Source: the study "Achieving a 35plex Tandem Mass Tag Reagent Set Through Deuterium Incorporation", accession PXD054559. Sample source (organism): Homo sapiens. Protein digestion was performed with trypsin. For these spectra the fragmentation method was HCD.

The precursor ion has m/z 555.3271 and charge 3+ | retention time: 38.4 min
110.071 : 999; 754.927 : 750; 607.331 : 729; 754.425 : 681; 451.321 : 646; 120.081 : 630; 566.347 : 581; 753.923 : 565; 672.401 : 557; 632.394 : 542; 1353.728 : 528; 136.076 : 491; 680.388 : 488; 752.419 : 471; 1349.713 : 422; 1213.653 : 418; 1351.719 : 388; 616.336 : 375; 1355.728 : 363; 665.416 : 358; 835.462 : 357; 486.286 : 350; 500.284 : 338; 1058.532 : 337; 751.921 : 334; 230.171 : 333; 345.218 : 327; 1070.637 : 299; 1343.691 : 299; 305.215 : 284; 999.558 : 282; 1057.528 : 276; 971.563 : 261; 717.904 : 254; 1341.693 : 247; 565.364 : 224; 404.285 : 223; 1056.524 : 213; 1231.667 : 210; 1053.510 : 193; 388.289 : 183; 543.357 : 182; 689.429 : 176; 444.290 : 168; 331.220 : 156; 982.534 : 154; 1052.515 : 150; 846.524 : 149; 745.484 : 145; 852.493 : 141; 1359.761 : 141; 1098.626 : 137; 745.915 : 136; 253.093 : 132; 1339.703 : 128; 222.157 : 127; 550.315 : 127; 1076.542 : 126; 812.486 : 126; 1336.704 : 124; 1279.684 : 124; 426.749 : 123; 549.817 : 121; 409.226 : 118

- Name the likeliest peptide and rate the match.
  1. (tmtpro)-RVEYFVDK(tmtpro) 0.99

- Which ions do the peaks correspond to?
  b7++ 607.33 | y1 451.32 | F immonium 120.08 | y2 566.35 | b3-NH3 672.40 | Y immonium 136.08 | b7 1213.65 | y3 665.42 | b4-NH3 835.46 | b5++ 500.28 | b3++ 345.22 | a6 1070.64 | tag ion 305.22 | b5 999.56 | a5 971.56 | b2-NH3 543.36 | b3 689.43 | b5-NH3 982.53 | b4 852.49 | b6 1098.63 | b6++ M+1 550.32 | y4 812.49 | b4++ 426.75 | b6++ 549.82
Likely also present: (tmtpro)-VIDLTHDNK(tmtpro), 3+, precursor 554.99. Ions: y2 565.36 | b3 632.39 | y3 680.39 | b4 745.48 | b5 846.52